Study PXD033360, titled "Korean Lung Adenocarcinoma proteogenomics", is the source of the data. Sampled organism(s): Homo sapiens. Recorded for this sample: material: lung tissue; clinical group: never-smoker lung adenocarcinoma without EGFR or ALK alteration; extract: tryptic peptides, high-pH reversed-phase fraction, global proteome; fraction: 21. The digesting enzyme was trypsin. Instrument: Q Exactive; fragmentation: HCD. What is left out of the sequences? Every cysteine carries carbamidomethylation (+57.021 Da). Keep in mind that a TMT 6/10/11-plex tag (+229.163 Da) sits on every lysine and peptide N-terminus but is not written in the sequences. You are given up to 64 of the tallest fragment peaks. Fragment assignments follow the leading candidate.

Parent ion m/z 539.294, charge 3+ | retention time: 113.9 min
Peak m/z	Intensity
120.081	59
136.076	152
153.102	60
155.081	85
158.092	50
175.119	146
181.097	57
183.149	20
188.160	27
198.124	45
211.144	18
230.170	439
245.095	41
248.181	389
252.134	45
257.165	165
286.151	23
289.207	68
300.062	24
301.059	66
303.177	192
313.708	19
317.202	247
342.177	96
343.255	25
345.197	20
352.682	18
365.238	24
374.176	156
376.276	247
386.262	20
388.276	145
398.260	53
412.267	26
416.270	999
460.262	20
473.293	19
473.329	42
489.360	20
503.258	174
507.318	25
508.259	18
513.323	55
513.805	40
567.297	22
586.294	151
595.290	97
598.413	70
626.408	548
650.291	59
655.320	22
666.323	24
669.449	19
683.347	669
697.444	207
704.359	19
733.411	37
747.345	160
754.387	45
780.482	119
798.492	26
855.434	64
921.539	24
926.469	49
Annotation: 175.119 (y1), 303.177 (y2), 503.258 (y4), 252.134 (y4²⁺), 650.291 (y5), 747.345 (y6), 374.176 (y6²⁺), 317.202 (b1), 416.270 (b2), 513.323 (b3), 626.408 (b4), 697.444 (b5), 798.492 (b6), 158.092 (y1-NH3), 286.151 (y2-NH3), 586.294 (y5-CH4SO), 683.347 (y6-CH4SO), 342.177 (y6-CH4SO²⁺), 754.387 (y7-CH4SO), 855.434 (y8-CH4SO), 926.469 (y9-CH4SO), 398.260 (b2-H2O), 780.482 (b6-H2O), 289.207 (a1), 388.276 (a2), 598.413 (a4), 669.449 (a5), 183.149 (internal-PL-CO), 211.144 (internal-PL), 245.095 (internal-PM(+15.99)), 230.170 (cleaved tag)
Sequence: SVPLATAPM(+15.99)AEQR
Chance of being right: 99%
Matched intensity: 72%
Bond coverage: 11 of 12
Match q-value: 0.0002
Protein match: Coatomer subunit gamma-1 (COPG1, Q9Y678)
Precursor neutral mass: 1614.860 Da
Order taken from the database: A10-E11